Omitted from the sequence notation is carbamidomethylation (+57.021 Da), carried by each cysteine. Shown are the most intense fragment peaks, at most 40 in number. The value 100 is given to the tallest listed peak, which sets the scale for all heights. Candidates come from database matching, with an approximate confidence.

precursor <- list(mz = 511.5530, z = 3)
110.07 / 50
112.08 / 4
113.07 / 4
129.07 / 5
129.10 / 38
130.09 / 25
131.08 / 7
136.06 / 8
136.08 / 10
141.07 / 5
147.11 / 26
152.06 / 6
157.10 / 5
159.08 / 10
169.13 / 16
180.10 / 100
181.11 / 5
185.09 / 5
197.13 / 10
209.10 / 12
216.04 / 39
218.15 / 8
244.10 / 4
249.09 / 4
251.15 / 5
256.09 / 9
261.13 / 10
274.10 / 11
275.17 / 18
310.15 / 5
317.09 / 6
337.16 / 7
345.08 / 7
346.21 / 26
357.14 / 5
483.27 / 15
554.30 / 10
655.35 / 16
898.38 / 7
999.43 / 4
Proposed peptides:
#1 LM(+15.99)TGDTY(+79.97)TAHAGAK - 98%
Modifications: oxidation on M2 and phosphorylation on Y7
Chemical formula: C61H98N17O25PS
Bond coverage: 10 of 13
Order not shown by the fragments: L1-M2, T3-D5
Peak identities: imm(H) 110.07, y1-H2O 129.10, y1-NH3 130.09, imm(Y) 136.08, y1 147.11, b2-CH4SO 197.13, imm(Y(ph)) 216.04, y2 218.15, internal-TGD-H2O 256.09, b2 261.13, internal-TGD 274.10, y3 275.17, internal-TAH 310.15, internal-AHAG 337.16, y4 346.21, y5 483.27, y6 554.30, y7 655.35, y8 898.38, y9 999.43

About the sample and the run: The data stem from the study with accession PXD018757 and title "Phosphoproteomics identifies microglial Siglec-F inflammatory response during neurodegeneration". The sample material stems from Mus musculus. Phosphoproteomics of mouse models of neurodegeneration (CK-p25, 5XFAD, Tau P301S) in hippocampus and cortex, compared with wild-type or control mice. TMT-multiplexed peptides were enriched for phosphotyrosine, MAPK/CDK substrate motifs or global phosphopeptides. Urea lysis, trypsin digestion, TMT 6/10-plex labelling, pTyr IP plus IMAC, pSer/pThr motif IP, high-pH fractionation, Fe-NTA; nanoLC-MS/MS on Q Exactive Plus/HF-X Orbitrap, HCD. Recorded for this sample: method: TMT labelled, phosphopeptide enrichment, LC-MS/MS; extract: phosphotyrosine enrichment. Peptides were generated by digestion with trypsin. Fragmentation was done with HCD.